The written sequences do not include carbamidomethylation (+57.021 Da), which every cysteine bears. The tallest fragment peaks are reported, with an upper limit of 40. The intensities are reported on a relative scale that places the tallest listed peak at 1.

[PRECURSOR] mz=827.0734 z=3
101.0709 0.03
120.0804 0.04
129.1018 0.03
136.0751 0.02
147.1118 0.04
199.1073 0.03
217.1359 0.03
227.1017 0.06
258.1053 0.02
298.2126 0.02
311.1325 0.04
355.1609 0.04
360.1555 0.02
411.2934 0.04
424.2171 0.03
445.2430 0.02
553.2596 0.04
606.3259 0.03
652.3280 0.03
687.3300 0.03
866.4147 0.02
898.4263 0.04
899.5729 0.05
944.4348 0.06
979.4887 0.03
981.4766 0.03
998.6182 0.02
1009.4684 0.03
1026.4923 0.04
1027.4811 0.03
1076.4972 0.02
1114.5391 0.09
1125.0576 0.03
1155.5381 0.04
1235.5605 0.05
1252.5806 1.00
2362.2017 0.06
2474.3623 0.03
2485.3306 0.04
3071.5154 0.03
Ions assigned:
147.1118: y1
606.3259: y5
898.4263: y7
1026.4923: y8
1155.5381: y9
1252.5806: y10
360.1555: b3
687.3300: b6
944.4348: b8
1114.5391: b10
129.1018: y1-18
1009.4684: y8-17
1235.5605: y10-17
217.1359: a2
199.1073: int PE-28
227.1017: int PE
258.1053: int EQ
355.1609: int PEQ
101.0709: Q immonium
136.0751: Y immonium
Possible identities:
1. LMDLDVEQLGIPEQEYSCVIK | secure, 99%
Monoisotopic mass: 2478.2022 Da | Mass error: -1.5 ppm | Explained intensity: 72% | Bond coverage: 10 of 20 | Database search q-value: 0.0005 | Protein match: Proliferating cell nuclear antigen (Pcna, P17918) | Neutral mass: 2478.198 Da | Stretches of unproven order: L1-D3, L4-V6, E7-Q8, L9-G10, E15-Y16, S17-I20

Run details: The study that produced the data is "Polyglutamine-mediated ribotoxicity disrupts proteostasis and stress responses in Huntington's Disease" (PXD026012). The study covers Homo sapiens and Mus musculus. The sample: method: HCD, Orbitrap MS/MS peak list (MaxQuant). Cleavage enzyme: trypsin. Fragment m/z values are singly charged equivalents where a charge could be assigned, and as recorded otherwise.